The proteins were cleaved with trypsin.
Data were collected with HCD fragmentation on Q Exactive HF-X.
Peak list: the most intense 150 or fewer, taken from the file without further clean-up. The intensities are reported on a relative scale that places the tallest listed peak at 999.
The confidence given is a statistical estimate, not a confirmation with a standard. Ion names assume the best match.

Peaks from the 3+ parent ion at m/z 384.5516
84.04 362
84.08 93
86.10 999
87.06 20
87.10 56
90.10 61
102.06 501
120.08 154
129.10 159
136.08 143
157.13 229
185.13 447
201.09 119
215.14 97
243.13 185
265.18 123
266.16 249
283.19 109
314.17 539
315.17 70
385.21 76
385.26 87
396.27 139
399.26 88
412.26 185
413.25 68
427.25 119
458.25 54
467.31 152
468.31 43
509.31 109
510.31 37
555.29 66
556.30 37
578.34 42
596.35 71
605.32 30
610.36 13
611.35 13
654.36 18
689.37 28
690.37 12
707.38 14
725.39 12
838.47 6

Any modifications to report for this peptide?
Yes, the following: a heavy SILAC label on K10.

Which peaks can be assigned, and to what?
y2 (283.19) | y3 (396.27) | y4 (467.31) | y5 (596.35) | y6 (725.39) | y7 (838.47) | b2 (185.13) | b3 (314.17) | b4 (427.25) | y2-H2O (265.18) | y2-NH3 (266.16) | y5-H2O (578.34) | y6-H2O (707.38) | a2 (157.13) | a4 (399.26) | internal AE (201.09) | internal EL-CO (215.14) | internal EL (243.13) | immonium E-H2O (84.04) | immonium L/I (86.10) | immonium E (102.06) | immonium L/I M+1 (87.10) | b3 M+1 (315.17) | y4 M+1 (468.31)

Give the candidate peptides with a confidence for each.
1. LAELEEALQK[Label:13C(6)15N(2)]: 99%

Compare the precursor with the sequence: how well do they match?
Error +0.4 ppm vs. calculated m/z 384.5514.

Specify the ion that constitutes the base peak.
The annotation at m/z 86.10 is immonium L/I, which stands for the immonium ion of leucine or isoleucine.

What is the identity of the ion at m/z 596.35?
You are looking at y5 at m/z 596.35, which corresponds to the last 5 residues (EALQK), charge 1+.

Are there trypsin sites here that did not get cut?
No missed cleavages.